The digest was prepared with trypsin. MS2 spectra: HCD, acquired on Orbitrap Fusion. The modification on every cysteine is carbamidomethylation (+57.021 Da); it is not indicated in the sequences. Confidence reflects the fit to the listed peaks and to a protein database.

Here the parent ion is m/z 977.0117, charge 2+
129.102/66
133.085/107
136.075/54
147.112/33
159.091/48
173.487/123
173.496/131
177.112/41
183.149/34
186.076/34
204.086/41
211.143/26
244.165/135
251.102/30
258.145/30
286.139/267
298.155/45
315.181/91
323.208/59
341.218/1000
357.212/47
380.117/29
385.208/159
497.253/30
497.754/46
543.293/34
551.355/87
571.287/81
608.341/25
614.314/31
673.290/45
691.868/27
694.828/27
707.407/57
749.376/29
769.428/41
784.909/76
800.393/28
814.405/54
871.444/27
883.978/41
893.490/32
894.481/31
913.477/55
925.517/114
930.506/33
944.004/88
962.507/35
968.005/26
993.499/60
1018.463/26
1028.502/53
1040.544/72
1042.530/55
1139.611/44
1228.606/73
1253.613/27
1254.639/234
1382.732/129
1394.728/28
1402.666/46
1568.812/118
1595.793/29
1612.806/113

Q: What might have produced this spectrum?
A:
1. ADVVWKDVDGVSMPIPPK (confidence 0.99)

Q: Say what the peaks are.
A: y3 = 341.22; b3 = 286.14; y12 = 1254.64; b4 = 385.21; y2 = 244.17; y13 = 1382.73; y14 = 1568.81; y9 = 925.52; b15 = 1612.81; internal-WK = 315.18; y5 = 551.36; b5 = 571.29; y14^2 = 784.91; y10 = 1040.54; y1-18 = 129.10; y3-18 = 323.21; b8 = 913.48; b7 = 814.41; b9 = 1028.50; imm W = 159.09; a4 = 357.21; b13 = 1402.67; y11 = 1139.61; y16^2 = 883.98; y7 = 769.43; internal-PI-28 = 183.15; a5 = 543.29; y1 = 147.11; a3 = 258.15; b12-18 = 1253.61; y13^2 = 691.87; internal-PI = 211.14; precursor-18^2 = 968.01

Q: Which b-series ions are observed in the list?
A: b3, b4, b5, b7, b8, b9, b13 and b15.

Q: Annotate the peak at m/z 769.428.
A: Ion: y7. m/z: 769.428. Corresponds to the last 7 residues (SMPIPPK), charge 1+.